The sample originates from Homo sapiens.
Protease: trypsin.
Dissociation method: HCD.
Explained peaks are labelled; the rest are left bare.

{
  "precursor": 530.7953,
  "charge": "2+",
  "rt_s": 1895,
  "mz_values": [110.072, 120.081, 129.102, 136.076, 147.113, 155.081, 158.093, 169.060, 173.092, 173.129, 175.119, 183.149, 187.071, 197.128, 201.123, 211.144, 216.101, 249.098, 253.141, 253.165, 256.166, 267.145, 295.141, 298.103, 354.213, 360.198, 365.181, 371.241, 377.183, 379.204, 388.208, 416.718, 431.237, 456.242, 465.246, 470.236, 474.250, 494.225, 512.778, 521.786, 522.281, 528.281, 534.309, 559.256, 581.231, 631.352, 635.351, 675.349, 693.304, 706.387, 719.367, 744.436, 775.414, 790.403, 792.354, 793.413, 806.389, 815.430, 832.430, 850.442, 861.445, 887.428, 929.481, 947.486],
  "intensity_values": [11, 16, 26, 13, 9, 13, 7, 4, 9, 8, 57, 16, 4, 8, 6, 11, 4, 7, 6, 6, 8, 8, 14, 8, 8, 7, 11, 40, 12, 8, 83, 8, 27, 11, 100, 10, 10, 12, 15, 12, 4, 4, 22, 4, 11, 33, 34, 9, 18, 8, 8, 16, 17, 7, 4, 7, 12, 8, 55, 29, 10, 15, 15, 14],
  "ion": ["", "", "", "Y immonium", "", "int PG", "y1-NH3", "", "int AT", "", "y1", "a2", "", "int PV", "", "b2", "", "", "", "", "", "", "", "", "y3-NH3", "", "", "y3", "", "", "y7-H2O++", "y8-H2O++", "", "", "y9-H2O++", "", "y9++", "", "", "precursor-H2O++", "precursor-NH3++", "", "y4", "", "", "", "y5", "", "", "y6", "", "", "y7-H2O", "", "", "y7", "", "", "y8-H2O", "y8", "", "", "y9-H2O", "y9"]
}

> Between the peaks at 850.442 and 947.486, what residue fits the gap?
The residue mass of proline (P) is 97.053, which matches the gap of 97.044.

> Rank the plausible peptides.
LPGSATYPVR
Confidence: high, 99%
Could also be: none close